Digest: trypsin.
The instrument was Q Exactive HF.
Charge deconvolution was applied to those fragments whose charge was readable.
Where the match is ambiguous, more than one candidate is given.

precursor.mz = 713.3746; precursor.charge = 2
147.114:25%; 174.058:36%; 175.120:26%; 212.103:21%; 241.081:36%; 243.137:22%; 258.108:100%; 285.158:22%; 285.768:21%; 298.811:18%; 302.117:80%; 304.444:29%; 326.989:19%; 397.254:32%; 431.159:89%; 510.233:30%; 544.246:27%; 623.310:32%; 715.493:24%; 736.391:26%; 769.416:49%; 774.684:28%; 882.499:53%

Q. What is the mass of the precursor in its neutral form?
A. Subtract 1.00728 from the m/z and multiply the result by 2: 1424.735 Da.

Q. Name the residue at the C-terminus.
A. K = lysine.

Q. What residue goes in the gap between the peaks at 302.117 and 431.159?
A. The separation is 129.042, consistent with glutamate (E) at residue mass 129.043.

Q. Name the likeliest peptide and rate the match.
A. [+42.0106]-MQEIIASVDHIK
Certainty: 99%

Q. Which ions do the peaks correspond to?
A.
y1 +K	147.114
y3 +HI	397.254
y7	769.416
y8 +I	882.499
b1 +[+42.0106]-M	174.058
b2 +Q	302.117
b3 +E	431.159
b4 +I	544.246
internal QE	258.108

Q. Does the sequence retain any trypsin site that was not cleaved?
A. None were missed.